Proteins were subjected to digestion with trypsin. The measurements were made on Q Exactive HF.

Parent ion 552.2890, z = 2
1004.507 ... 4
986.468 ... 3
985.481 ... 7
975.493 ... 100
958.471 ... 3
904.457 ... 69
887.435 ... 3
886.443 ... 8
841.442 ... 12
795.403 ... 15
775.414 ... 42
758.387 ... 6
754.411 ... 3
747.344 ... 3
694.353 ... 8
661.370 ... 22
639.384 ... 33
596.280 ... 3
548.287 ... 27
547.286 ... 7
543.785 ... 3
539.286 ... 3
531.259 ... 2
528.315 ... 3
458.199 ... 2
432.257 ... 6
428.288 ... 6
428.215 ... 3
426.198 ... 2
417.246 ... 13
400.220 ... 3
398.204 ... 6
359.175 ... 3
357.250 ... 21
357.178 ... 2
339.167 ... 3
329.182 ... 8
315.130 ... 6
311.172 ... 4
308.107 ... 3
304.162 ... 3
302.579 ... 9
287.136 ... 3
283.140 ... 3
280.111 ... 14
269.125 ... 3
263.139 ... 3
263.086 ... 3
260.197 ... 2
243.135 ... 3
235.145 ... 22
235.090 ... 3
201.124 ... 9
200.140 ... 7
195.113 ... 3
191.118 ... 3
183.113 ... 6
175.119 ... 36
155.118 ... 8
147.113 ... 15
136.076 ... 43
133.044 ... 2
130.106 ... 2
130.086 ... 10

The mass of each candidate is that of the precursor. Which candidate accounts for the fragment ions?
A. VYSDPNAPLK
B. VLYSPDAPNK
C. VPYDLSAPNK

VYSDPNAPLK, candidate A. Matched fragment ions of the b and y series: 9 for A, 2 for B and 2 for C.

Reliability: secure, 99%
Annotation:
  130.086 y1-NH3+
  136.076 Y immonium
  147.113 y1+
  235.145 a2+
  260.197 y2+
  263.139 b2+
  283.140 int PNA
  357.250 y3+
  428.288 y4+
  639.384 y6+
  754.411 y7+
  841.442 y8+
  1004.507 y9+